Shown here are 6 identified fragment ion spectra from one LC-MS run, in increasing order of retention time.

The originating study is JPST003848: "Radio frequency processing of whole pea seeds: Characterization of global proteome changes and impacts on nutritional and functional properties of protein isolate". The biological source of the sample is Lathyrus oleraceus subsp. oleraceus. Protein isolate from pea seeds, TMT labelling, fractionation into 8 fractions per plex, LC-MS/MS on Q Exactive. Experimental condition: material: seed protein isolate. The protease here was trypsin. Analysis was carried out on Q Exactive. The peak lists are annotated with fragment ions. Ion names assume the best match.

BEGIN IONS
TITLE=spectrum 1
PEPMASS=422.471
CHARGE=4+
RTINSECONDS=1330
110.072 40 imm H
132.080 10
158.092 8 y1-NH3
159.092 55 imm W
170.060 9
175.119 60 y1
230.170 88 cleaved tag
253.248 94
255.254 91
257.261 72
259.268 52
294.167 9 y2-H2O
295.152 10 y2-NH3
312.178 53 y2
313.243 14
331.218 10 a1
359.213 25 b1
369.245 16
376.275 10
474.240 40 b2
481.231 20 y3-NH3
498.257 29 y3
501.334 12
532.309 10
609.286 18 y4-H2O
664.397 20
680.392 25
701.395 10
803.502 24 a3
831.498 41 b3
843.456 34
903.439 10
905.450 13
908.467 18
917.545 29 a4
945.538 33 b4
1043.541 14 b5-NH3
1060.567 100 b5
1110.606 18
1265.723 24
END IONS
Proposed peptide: [TMT6plex]-EDK[TMT6plex]NDEWHR, probability 99%
Matched intensity: 56%
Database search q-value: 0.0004
Residues the ladder does not order: none

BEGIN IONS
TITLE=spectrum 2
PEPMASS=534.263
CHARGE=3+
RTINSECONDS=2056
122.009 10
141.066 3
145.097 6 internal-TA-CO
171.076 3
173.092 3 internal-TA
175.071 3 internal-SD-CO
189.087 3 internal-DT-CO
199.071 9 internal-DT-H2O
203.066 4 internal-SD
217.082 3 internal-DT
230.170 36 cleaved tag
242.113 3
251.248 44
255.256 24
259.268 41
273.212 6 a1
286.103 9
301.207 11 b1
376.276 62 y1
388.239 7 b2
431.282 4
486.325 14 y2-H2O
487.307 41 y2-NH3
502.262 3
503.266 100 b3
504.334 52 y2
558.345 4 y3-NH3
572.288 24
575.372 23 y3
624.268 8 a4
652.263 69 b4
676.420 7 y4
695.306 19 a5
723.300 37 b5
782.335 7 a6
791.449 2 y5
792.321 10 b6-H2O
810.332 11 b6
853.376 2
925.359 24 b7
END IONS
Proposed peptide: [+229.1629]-ASDC[+45.9877]ASDTAQK[+229.1629], probability 90%

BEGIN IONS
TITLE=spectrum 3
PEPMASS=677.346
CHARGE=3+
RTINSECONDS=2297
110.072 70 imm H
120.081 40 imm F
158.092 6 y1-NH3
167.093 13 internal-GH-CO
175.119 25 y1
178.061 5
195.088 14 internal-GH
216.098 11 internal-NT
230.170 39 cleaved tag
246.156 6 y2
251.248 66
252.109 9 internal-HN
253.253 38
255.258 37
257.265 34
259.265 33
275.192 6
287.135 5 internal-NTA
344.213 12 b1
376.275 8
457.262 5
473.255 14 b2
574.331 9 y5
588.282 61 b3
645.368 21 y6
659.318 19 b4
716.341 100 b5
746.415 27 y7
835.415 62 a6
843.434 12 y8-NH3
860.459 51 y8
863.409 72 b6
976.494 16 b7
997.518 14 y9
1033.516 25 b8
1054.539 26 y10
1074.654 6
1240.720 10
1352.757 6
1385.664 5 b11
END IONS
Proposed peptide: [TMT6plex]-NEDAGFIGHNTATNIAR, probability 99%
Matched intensity: 76%
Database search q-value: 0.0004
Residues the ladder does not order: T13-I15

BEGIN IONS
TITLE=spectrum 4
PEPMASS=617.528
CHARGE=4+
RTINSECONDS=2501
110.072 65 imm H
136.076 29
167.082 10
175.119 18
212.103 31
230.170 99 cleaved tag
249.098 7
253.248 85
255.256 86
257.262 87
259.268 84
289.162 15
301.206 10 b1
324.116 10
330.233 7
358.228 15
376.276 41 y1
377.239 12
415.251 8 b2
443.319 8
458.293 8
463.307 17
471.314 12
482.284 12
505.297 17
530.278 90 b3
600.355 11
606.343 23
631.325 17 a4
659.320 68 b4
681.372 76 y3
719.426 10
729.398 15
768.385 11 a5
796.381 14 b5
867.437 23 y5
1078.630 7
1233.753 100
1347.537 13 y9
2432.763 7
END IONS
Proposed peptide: [+229.1629]-ANDEHPNLC[+45.9877]ESDADC[+45.9877]RK[+229.1629], probability 90%

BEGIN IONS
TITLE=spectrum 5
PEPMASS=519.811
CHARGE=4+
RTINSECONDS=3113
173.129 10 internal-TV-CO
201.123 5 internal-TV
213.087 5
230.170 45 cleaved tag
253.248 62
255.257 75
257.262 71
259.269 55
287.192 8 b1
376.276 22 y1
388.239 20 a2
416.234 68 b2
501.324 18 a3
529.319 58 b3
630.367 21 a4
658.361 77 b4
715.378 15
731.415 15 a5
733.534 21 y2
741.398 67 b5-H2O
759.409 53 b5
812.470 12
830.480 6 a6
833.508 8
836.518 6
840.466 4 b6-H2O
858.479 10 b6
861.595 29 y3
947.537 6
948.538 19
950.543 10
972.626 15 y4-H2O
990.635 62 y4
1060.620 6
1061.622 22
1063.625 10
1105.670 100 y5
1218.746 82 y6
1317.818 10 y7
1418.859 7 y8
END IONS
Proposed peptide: [TMT6plex]-GELETVLDEQK[TMT6plex]K[TMT6plex], probability 99%
Matched intensity: 69%
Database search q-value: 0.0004
Residues the ladder does not order: none

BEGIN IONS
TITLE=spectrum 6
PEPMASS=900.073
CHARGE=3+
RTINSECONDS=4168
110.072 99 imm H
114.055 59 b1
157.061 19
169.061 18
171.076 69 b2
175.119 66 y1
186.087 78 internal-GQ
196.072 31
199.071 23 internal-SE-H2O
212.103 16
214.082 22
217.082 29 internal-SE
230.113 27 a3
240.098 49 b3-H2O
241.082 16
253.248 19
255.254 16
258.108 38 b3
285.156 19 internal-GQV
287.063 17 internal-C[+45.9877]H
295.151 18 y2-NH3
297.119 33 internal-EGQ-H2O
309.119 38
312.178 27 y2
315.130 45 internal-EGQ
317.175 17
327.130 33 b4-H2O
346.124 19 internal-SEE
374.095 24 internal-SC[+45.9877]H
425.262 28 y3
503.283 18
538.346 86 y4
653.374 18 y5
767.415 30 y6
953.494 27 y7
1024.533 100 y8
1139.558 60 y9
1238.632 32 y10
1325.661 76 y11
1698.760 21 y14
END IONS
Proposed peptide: [+42.0106]-AGSSEEGQVISC[+45.9877]HSVDAWNDILHR, probability 90%